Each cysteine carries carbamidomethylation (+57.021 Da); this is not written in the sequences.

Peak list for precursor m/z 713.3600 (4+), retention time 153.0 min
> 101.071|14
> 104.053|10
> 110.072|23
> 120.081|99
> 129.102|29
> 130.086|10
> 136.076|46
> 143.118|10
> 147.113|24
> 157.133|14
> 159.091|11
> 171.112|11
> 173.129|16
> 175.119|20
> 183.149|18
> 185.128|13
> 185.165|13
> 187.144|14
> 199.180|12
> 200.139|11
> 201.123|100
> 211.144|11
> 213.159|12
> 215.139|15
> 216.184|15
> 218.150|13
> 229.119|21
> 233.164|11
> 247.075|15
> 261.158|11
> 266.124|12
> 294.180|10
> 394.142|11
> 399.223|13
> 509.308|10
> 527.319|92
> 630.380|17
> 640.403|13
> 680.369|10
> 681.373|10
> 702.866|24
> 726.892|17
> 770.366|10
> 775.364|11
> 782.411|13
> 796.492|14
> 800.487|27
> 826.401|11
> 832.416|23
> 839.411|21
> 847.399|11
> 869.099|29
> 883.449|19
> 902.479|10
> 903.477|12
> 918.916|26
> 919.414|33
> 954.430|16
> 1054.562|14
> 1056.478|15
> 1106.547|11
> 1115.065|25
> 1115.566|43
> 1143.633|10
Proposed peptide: DLQAGHPNNIIFLSYDAFGVIPPVSK plus a calcium ion in place of two protons (+37.947 Da), site not determined, 0.40
What each peak is: y1 = 147.113 | y5 = 527.319 | y6 = 640.403 | y8 = 796.492 | y15(2+) = 839.411 | y20(2+) = 1115.065 | b2 = 229.119 | b16(2+) = 918.916 | b17(2+) = 954.430 | b19(2+) = 1056.478 | y1-18 = 129.102 | y1-17 = 130.086 | y5-18 = 509.308 | y20-17(2+) = 1106.547 | a2 = 201.123 | int IP-28 = 183.149 | int VI-28 = 185.165 | int IP = 211.144 | int VI = 213.159 | int IF-28 = 233.164 | int IF = 261.158 | int AGH = 266.124 | int PPV = 294.180 | imm. Q = 101.071 | imm. H = 110.072 | imm. F = 120.081 | imm. Y = 136.076 | b16(2+) 13C = 919.414 | y20(2+) 13C = 1115.566

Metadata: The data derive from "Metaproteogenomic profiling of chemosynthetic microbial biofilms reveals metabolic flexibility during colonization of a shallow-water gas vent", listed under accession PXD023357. Sample details: organism: microbial mat metagenome (Epsilon- and Gammaproteobacteria); material: filamentous microbial biofilm; setting: shallow-water marine gas vent, about 3 m depth; extract: total protein, Laemmli buffer and urea, in-gel trypsin digest; method: label-free nanoLC-MS/MS, C18, Q Exactive HF, data-dependent acquisition. The peptides come from proteins digested with trypsin.